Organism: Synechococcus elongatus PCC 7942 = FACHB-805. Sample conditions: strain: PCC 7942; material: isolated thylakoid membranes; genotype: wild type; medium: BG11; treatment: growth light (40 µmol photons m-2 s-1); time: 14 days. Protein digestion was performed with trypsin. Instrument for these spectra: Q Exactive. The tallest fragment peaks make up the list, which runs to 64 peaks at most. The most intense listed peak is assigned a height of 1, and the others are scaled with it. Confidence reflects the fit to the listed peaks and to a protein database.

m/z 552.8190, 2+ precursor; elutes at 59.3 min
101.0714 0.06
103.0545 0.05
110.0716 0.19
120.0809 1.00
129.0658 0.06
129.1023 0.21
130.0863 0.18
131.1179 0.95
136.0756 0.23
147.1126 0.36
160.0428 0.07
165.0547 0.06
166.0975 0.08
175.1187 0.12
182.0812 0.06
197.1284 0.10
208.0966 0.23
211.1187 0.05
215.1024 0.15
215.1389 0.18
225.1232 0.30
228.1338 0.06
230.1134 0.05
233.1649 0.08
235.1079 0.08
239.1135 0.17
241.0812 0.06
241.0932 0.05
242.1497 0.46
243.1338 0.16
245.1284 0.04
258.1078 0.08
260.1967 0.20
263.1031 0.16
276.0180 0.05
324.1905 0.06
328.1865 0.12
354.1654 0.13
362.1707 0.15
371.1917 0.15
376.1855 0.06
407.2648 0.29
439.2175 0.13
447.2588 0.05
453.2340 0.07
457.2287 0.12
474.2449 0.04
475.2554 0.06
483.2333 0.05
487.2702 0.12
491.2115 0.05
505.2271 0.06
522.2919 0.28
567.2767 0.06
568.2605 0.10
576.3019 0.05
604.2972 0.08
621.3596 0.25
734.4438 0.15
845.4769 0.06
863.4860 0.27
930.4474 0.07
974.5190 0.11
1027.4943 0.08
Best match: LQEIVDFLK
ID confidence: near certain
Molecular formula: C52H85N11O15 | Mass error: +0.7 ppm | Bonds covered: 7 of 8
Peak identities:
147.1126 y1
260.1967 y2
407.2648 y3
522.2919 y4
621.3596 y5
734.4438 y6
863.4860 y7
242.1497 b2
371.1917 b3
129.1023 y1-H2O
130.0863 y1-NH3
845.4769 y7-H2O
974.5190 y8-NH3
487.2702 y8-H2O²⁺
225.1232 b2-NH3
354.1654 b3-NH3
215.1024 internal-VD
215.1389 internal-EI-CO
230.1134 internal-QE-CO
235.1079 internal-DF-CO
243.1338 internal-EI
258.1078 internal-QE
263.1031 internal-DF
328.1865 internal-IVD
362.1707 internal-VDF
376.1855 internal-DFL
457.2287 internal-EIVD
475.2554 internal-IVDF
101.0714 immonium Q
120.0809 immonium F